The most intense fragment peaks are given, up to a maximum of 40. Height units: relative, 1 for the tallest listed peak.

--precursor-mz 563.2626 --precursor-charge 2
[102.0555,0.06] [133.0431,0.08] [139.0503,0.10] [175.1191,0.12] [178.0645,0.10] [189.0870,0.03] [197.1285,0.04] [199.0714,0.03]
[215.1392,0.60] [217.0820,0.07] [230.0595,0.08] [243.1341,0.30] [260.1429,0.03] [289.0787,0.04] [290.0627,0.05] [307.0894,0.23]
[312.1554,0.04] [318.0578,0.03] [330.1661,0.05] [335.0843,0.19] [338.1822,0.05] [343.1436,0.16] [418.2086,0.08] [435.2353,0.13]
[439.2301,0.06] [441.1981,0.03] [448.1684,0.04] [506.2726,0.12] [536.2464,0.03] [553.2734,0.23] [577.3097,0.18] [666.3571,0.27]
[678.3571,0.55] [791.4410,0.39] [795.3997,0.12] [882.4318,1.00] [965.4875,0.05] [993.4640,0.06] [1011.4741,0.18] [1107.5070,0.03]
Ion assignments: 175.1191 [y1], 338.1822 [y2], 435.2353 [y3], 506.2726 [y4], 577.3097 [y5], 678.3571 [y6], 791.4410 [y7], 965.4875 [y8], 335.0843 [b2], 448.1684 [b3], 418.2086 [y3-NH3], 133.0431 [a1], 307.0894 [a2]
Ranking:
1. C(cam)C(pam)ITAAPYR: 0.90
Modifications: carbamidomethylation on C1 and propionamide on C2 | Intensity explained: 37% | Cleavages seen: 8 of 8 | Neutral mass: 1124.511 Da | Residues whose order the peaks leave open: none

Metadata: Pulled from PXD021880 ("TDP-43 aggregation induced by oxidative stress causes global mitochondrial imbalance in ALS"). Origin (species): Mus musculus. The protein sample was treated with trypsin for digestion. Tandem mass spectra were obtained on Q Exactive HF. Note that fragments of known charge are reported as if singly charged.